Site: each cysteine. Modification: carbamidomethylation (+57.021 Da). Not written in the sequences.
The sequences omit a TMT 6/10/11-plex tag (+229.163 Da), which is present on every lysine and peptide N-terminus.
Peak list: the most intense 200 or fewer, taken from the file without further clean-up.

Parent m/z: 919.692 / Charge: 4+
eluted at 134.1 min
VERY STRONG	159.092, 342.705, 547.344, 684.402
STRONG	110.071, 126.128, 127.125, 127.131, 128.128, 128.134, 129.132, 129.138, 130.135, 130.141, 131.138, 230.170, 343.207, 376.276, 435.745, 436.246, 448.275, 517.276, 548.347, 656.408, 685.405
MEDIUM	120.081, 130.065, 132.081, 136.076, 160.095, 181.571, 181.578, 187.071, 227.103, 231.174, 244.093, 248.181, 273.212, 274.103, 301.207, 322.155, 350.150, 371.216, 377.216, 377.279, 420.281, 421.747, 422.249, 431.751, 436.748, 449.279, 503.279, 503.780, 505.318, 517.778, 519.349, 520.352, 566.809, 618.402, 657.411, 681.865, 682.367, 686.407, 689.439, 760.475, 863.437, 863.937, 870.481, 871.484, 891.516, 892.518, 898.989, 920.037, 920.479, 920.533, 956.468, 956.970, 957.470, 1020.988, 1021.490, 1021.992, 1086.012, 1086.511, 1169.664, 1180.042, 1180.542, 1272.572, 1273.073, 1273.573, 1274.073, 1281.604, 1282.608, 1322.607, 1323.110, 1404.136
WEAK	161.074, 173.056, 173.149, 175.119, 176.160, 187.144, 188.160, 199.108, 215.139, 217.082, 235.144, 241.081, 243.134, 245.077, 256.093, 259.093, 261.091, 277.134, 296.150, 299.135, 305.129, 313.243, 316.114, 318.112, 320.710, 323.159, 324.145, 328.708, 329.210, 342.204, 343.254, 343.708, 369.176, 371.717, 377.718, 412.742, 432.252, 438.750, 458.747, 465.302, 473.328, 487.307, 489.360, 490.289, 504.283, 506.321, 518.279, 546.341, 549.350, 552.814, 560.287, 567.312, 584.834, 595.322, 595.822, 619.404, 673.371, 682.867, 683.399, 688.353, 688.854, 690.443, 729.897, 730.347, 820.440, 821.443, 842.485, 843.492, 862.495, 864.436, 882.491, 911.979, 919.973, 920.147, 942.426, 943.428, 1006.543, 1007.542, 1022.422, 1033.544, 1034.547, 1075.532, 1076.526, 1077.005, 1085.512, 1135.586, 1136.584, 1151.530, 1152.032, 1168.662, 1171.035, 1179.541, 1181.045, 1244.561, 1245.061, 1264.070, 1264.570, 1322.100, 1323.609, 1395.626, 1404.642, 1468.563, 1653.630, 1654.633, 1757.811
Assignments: 376.276 [y1 +K] | 505.318 [y2 +E] | 618.402 [y3 +L] | 689.439 [y4 +A] | 760.475 [y5 +A] | 891.516 [y6 +M] | 1006.543 [y7 +D] | 503.780 [y7^2] | 1135.586 [y8 +E] | 681.865 [y10^2 +AR] | 863.437 [y13^2 +FSE] | 956.468 [y15^2 +GE] | 1020.988 [y16^2 +E] | 1085.512 [y17^2 +E] | 1179.541 [y19^2 +GM] | 1272.572 [y21^2 +GE] | 1322.100 [y22^2 +V] | 301.207 [b1 +A] | 448.275 [b2 +F] | 547.344 [b3 +V] | 684.402 [b4 +H] | 342.705 [b4^2] | 870.481 [b5 +W] | 435.745 [b5^2] | 1033.544 [b6 +Y] | 517.276 [b6^2] | 566.809 [b7^2 +V] | 595.322 [b8^2 +G] | 688.353 [b10^2 +EG] | 487.307 [y2-H2O] | 1077.005 [y17-NH3^2] | 1171.035 [y19-NH3^2] | 1264.070 [y21-NH3^2] | 273.212 [a1] | 420.281 [a2] | 519.349 [a3] | 656.408 [a4] | 842.485 [a5] | 187.071 [internal GE] | 215.139 [internal LE-CO] | 217.082 [internal SE] | 241.081 [internal EE-H2O] | 243.134 [internal LE] | 244.093 [internal GEG] | 245.077 [internal ED] | 259.093 [internal EE] | 261.091 [internal ME] | 296.150 [internal HW-CO] | 316.114 [internal EEG] | 318.112 [internal EGM] | 322.155 [internal WY-CO] | 324.145 [internal HW] | 350.150 [internal WY] | 110.071 [imm H] | 120.081 [imm F] | 136.076 [imm Y] | 159.092 [imm W] | 230.170 [intact tag] | 126.128 [reporter] | 127.125 [reporter] | 127.131 [reporter] | 128.128 [reporter] | 128.134 [reporter] | 129.132 [reporter] | 129.138 [reporter] | 130.135 [reporter] | 130.141 [reporter] | 131.138 [reporter] | 160.095 [imm W isotope] | 231.174 [intact tag isotope] | 323.159 [internal WY-CO isotope] | 343.207 [b4^2 isotope] | 343.708 [b4^2 2nd isotope] | 377.279 [y1 isotope] | 436.246 [b5^2 isotope] | 436.748 [b5^2 2nd isotope] | 449.279 [b2 isotope] | 504.283 [y7^2 isotope] | 506.321 [y2 isotope] | 517.778 [b6^2 isotope] | 518.279 [b6^2 2nd isotope] | 520.352 [a3 isotope] | 548.347 [b3 isotope] | 549.350 [b3 2nd isotope] | 567.312 [b7^2 isotope] | 595.822 [b8^2 isotope] | 619.404 [y3 isotope] | 657.411 [a4 isotope] | 682.367 [y10^2 isotope] | 682.867 [y10^2 2nd isotope] | 685.405 [b4 isotope] | 686.407 [b4 2nd isotope] | 688.854 [b10^2 isotope] | 690.443 [y4 isotope] | 843.492 [a5 isotope] | 863.937 [y13^2 isotope] | 864.436 [y13^2 2nd isotope] | 871.484 [b5 isotope] | 892.518 [y6 isotope] | 956.970 [y15^2 isotope] | 957.470 [y15^2 2nd isotope] | 1007.542 [y7 isotope] | 1021.490 [y16^2 isotope] | 1021.992 [y16^2 2nd isotope] | 1034.547 [b6 isotope] | 1086.012 [y17^2 isotope] | 1086.511 [y17^2 2nd isotope] | 1136.584 [y8 isotope] | 1180.042 [y19^2 isotope] | 1180.542 [y19^2 2nd isotope] | 1181.045 [y19^2 3rd isotope] | 1264.570 [y21-NH3^2 isotope]
Suggested sequence: AFVHWYVGEGMEEGEFSEAREDMAALEK (confidence 99%)
Modified residues: only the fixed ones
Elemental formula: C158[13C]8H245N37[15N]2O51S2
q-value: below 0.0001
Precursor neutral mass: 3674.739 Da

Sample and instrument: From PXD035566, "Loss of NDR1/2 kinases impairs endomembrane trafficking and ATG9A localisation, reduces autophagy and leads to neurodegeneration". The sample is from Mus musculus. Proteolysis: trypsin. Instrument: Orbitrap Eclipse; fragmentation: HCD.